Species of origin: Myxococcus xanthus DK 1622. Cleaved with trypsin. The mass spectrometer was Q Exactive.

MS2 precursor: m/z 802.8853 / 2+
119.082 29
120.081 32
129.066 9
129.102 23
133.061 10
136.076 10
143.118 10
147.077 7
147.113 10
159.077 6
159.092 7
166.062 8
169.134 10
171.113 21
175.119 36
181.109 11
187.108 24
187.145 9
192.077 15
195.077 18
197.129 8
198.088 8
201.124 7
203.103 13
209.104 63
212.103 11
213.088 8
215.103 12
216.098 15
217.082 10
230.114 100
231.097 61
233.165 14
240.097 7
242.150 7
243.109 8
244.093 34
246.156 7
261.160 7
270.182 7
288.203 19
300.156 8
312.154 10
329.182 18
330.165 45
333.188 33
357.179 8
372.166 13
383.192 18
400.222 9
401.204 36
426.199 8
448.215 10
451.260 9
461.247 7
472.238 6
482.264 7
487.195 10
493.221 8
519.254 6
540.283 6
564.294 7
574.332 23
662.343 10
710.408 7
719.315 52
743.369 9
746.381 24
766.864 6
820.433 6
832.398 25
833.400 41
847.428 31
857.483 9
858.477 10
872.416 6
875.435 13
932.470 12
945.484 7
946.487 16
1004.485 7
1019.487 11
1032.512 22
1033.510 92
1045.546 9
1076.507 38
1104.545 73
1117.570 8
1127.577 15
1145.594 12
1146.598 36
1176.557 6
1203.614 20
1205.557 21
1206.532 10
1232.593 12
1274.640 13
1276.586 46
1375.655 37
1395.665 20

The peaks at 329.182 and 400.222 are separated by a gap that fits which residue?
A difference of 71.040 is observed; it matches alanine (A), residue mass 71.037.

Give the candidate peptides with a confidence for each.
TQVAEGFEYEYLR [0.99]

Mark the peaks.
imm. F at 120.081, imm. Y at 136.076, y1 at 175.119, b2-H2O at 212.103, b2-NH3 at 213.088, b2 at 230.114, y2 at 288.203, int(VAE) at 300.156, b3-NH3 at 312.154, b3 at 329.182, int(VAEG) at 357.179, b4-NH3 at 383.192, b4 at 400.222, y5 at 743.369, y6 at 872.416, y7 at 1019.487, y8 at 1076.507, y9 at 1205.557, y10 at 1276.586, y11 at 1375.655
Probable co-eluting peptide: TEVAVAWTGDISQAR (2+), giving b2 at 231.097, y2 at 246.156, b3 at 330.165, b4 at 401.204, y4 at 461.247, y5 at 574.332, y7 at 746.381, y8 at 847.428, y9 at 1033.510, y10 at 1104.545, y11 at 1203.614